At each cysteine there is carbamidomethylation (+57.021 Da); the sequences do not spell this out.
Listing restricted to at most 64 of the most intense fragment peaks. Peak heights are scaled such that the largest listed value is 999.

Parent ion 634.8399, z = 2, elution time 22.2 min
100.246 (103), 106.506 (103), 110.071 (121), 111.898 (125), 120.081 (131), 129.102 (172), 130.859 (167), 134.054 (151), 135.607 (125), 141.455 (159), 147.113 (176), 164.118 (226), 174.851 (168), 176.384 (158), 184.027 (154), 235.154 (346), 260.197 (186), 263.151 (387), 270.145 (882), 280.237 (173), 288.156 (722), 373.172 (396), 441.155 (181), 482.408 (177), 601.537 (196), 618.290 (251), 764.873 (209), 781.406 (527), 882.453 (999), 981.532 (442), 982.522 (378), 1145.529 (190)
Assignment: SSLVTSGFTELK [probable]
Mods: none | Chemical formula: C56H93N13O20 | Error: -0.6 ppm | Share of listed intensity explained: 48% | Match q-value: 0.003 | Neutral mass: 1267.665 Da | Order not shown by the fragments: S1-L3, S6-E10
Explained peaks:
- y1, 147.11
- y2, 260.20
- y7, 781.41
- y8, 882.45
- y9, 981.53
- b3, 288.16
- y1-H2O, 129.10
- b3-H2O, 270.15
- Imm-F, 120.08

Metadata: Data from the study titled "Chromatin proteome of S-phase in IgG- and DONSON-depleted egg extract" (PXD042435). The sample was taken from Xenopus laevis. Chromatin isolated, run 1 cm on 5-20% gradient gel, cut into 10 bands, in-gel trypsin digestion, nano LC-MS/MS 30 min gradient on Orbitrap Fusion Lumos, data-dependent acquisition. Experimental condition: material: egg extract replicating chromatin; fraction: band 09. Digested with trypsin. The experiment used Orbitrap Fusion Lumos as its mass spectrometer.